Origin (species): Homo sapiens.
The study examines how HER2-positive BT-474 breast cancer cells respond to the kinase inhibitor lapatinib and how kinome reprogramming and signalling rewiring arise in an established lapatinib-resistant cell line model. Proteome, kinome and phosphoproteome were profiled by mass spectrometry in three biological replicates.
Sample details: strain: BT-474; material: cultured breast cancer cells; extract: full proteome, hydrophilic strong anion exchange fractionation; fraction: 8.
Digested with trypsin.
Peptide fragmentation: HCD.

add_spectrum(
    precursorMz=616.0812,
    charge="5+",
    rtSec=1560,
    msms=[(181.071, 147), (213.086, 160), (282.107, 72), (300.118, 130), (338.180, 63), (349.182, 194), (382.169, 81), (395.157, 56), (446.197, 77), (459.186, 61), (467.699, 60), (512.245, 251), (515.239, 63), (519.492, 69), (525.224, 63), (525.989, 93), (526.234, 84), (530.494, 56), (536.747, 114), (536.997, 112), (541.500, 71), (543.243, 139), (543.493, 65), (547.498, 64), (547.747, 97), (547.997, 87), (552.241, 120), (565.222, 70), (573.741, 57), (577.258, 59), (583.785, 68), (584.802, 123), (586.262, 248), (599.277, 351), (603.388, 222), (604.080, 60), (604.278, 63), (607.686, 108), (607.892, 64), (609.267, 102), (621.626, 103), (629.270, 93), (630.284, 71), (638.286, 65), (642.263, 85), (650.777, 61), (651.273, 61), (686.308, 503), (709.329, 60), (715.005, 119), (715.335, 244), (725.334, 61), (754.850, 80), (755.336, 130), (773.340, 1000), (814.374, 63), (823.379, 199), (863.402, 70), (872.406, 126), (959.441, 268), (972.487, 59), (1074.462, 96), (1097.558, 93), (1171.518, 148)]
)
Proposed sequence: [Carbamyl]-HGAVC[Carbamidomethyl]HTGAPDATLHTVHPDSVSSSYSSR (firm)
Modifications: carbamylation on the N-terminus and carbamidomethylation on C5
Monoisotopic mass: 3075.3853 Da
Mass error: -5.1 ppm
Bond coverage: 14 of 28
Neutral mass: 3075.370 Da
Residues the ladder does not order: G2-A9, P10-D11, A12-L14, T16-H18, S27-R29
What each peak is: 349.18: y3+ +SSR | 512.25: y4+ +Y | 599.28: y5+ +S | 686.31: y6+ +S | 773.34: y7+ +S | 872.41: y8+ +V | 959.44: y9+ +S | 1074.46: y10+ +D | 1171.52: y11+ +P | 586.26: y11++ | 754.85: y14++ +TVH | 823.38: y15++ +H | 715.01: y20+++ | 181.07: b1+ +[Carbamyl]-H | 467.70: b9++ | 573.74: b11++ +PD | 755.34: y7-H2O+ | 577.26: y11-H2O++ | 814.37: y15-H2O++ | 650.78: b13-H2O++ | 213.09: internal PD | 282.11: internal PDS-H2O | 300.12: internal PDS | 338.18: internal HTV | 651.27: b13-H2O++ 13C | 715.34: y20+++ 13C